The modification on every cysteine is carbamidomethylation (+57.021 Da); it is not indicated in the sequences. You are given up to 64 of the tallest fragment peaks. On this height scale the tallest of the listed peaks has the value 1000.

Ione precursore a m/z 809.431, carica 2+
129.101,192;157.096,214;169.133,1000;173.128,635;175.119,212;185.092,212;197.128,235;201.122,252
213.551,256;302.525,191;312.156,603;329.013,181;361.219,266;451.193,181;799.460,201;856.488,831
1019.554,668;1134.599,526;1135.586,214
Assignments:
mz,ion
157.096,internal SP-CO
169.133,internal PV-CO
173.128,a2+
175.119,y1+
185.092,internal SP
197.128,internal PV
201.122,b2+
312.156,internal PVD
361.219,y3+
799.460,y7+
856.488,y8+
1019.554,y9+
Candidate peptides:
1) SLSPVDYGPILDSVR - 0.98
Modified residues: none
Chemical formula: C72H116N18O24
Calculated mass: 1616.8410 Da
Observed mass: 1616.847 Da
Order taken from the database: S1-L2, S3-D6, P9-D12, S13-V14

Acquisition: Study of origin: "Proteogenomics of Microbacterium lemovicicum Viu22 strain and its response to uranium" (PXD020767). Sample source (organism): Microbacterium sp. LEw-1055. Recorded for this sample: strain: Viu22. The peptides result from digestion with trypsin. MS/MS acquired on Q Exactive HF.